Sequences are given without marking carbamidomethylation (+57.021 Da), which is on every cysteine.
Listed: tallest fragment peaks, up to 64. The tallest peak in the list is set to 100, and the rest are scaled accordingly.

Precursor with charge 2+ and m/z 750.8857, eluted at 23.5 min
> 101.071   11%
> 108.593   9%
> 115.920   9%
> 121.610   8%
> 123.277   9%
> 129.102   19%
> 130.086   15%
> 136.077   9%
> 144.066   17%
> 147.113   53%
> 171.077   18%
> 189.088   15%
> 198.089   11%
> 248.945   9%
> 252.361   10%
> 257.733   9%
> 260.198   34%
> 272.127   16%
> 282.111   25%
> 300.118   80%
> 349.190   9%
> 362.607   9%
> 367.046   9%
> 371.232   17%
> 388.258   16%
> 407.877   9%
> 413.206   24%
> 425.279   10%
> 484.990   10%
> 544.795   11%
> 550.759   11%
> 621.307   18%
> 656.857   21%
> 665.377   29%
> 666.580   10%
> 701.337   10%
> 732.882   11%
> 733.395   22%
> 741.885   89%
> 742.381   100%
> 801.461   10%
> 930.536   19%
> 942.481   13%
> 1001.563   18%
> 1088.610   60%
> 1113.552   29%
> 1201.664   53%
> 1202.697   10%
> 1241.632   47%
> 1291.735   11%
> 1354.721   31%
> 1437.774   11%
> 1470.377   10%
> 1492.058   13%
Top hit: [Acetyl]-EQLSAERQEQIK, 99%
Formula: C62H105N19O24; Bonds covered: 6 of 11; Residues the ladder does not order: E1-Q2, S4-E6, R7-E9
Peak labels: 101.07 = Q immonium | 129.10 = y1-H2O | 130.09 = y1-NH3 | 144.07 = a1 | 147.11 = y1 | 260.20 = y2 | 272.13 = a2 | 282.11 = b2-H2O | 300.12 = b2 | 371.23 = y3-NH3 | 388.26 = y3 | 413.21 = b3 | 544.80 = y9 2+ | 656.86 = y11-NH3 2+ | 741.89 = precursor-H2O 2+ | 742.38 = precursor-NH3 2+ | 801.46 = y6 | 1201.66 = y10

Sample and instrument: Derived from Homo sapiens. Enzyme used for proteolysis: trypsin. Fragmentation: HCD.